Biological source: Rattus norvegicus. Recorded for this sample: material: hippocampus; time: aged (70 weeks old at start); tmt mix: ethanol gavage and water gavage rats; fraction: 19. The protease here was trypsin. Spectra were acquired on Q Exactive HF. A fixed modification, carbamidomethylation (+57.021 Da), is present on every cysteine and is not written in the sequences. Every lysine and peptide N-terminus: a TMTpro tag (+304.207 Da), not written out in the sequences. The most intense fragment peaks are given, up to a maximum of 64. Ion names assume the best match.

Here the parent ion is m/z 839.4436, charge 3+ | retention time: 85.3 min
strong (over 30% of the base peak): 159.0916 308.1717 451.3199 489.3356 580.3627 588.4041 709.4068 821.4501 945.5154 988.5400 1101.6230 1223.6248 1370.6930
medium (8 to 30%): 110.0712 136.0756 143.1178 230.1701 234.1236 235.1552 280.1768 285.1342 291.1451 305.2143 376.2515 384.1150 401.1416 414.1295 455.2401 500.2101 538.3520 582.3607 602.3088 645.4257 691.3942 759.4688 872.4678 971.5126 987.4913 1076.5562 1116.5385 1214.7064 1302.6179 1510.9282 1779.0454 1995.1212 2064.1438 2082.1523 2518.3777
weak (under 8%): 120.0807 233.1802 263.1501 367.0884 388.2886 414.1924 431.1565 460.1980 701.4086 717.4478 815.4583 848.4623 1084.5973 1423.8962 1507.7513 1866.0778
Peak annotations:
m/z 451.32: y1 +K
m/z 580.36: y2 +E
m/z 709.41: y3 +E
m/z 872.47: y4 +Y
m/z 987.49: y5 +D
m/z 1116.54: y6 +E
m/z 1302.62: y7 +W
m/z 376.25: b1 +A
m/z 489.34: b2 +I
m/z 588.40: b3 +V
m/z 645.43: b4 +G
m/z 759.47: b5 +N
m/z 988.54: b7 +ND
m/z 1101.62: b8 +L
m/z 1214.71: b9 +L
m/z 691.39: y3-H2O
m/z 971.51: b7-NH3
m/z 1084.60: b8-NH3
m/z 401.14: internal GNND
m/z 431.16: internal WED
m/z 136.08: Y immonium
m/z 159.09: W immonium
m/z 305.21: intact tag
Likeliest peptide: AIVGNNDLLWEDYEEK, probability 0.99
Explained intensity: 49%
Cleavages seen: 14 of 15
Apparently also in the isolation window: ALLDVLQRPLSPGNSESLTATANYSK (4+, m/z 839.22): y2 538.35, b4 717.45, y4 815.46, b10 1423.90, b11 1510.93, b14 1779.05, b15 1866.08, b16 1995.12, b17 2082.15